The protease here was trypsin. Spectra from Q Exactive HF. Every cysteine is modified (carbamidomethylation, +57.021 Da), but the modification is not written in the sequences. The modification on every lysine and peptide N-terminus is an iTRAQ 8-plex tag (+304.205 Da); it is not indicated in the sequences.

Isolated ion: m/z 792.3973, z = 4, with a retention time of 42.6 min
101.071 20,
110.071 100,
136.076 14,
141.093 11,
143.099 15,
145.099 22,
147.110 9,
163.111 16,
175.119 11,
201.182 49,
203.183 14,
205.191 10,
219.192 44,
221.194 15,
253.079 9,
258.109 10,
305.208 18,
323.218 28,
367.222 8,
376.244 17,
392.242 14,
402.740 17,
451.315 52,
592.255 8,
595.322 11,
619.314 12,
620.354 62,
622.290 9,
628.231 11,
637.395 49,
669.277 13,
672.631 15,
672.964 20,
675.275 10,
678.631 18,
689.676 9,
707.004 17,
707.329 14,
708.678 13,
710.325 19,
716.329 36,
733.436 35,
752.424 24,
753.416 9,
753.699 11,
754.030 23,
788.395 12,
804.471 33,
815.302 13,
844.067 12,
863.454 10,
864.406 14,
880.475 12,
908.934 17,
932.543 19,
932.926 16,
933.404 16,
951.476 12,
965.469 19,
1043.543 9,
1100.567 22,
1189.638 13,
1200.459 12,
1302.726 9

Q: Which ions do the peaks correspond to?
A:
mz,ion
101.071,imm. Q
110.071,imm. H
136.076,imm. Y
258.109,int(QE)
392.242,b1
451.315,y1
619.314,y7++
620.354,b3
622.290,y12+++
637.395,y2
689.676,b15+++
708.678,b16+++
733.436,b4
752.424,y3
804.471,b5
844.067,b19+++
863.454,y4-NH3
864.406,y11++
880.475,y4
908.934,b13++
932.543,b6
932.926,y12++
965.469,b14++
1043.543,y5
1100.567,y6
1189.638,b8
1302.726,b9

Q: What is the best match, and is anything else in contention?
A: {"SLDLAQQELHCCGIHGYQDWK": 0.99}

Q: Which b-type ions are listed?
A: b1, b3, b4, b5, b6, b8, b9, b13, b14, b15, b16 and b19.